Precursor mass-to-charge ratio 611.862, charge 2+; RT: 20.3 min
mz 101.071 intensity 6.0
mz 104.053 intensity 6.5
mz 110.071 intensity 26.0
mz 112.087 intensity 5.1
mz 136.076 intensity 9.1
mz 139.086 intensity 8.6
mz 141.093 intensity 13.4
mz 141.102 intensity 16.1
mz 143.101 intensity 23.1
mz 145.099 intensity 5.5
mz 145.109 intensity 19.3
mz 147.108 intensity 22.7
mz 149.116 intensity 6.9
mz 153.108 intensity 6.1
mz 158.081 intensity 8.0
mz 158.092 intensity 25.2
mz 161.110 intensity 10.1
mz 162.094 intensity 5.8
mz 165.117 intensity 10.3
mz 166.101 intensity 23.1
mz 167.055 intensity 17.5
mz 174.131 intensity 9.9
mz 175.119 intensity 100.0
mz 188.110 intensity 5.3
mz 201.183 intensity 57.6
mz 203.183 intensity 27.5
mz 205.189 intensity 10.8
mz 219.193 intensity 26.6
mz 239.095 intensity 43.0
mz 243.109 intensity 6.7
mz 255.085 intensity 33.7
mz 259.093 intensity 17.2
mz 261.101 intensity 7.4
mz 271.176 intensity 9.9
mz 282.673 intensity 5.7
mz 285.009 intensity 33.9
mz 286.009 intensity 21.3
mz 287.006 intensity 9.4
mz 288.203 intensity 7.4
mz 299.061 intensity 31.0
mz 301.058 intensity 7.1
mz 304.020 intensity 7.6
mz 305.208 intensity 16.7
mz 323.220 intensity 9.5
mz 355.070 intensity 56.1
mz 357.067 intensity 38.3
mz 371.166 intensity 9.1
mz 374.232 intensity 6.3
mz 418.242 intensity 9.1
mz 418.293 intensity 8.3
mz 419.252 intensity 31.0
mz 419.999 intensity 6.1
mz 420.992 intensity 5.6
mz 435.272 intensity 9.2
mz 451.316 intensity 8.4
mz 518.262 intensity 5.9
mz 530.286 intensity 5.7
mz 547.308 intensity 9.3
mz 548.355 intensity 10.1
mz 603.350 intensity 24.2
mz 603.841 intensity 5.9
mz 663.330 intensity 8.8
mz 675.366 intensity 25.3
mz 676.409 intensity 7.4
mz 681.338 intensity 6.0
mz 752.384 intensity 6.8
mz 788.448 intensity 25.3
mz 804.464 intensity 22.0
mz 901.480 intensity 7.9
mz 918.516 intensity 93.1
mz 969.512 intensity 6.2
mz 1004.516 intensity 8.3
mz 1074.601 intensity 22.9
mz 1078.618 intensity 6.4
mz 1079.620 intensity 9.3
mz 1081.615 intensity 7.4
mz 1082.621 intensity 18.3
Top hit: (+304.21)-NQQIFLR (0.99)
Calculated mass: 1221.7137 Da | Backbone bonds with an ion: 6 of 6 | Residues the ladder does not order: none
Peak assignments: 101.07 Q immonium, 112.09 R-NH3 immonium, 158.09 y1-NH3, 175.12 y1, 271.18 y2-NH3, 288.20 y2, 305.21 tag ion, 418.24 y3-NH3, 419.25 b1, 435.27 y3, 530.29 b2-NH3, 547.31 b2, 548.36 y4, 603.35 parent-NH3 2+, 675.37 b3, 676.41 y5, 788.45 b4, 804.46 y6

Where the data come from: Proteins were cut into peptides with trypsin. Instrument of acquisition: Q Exactive.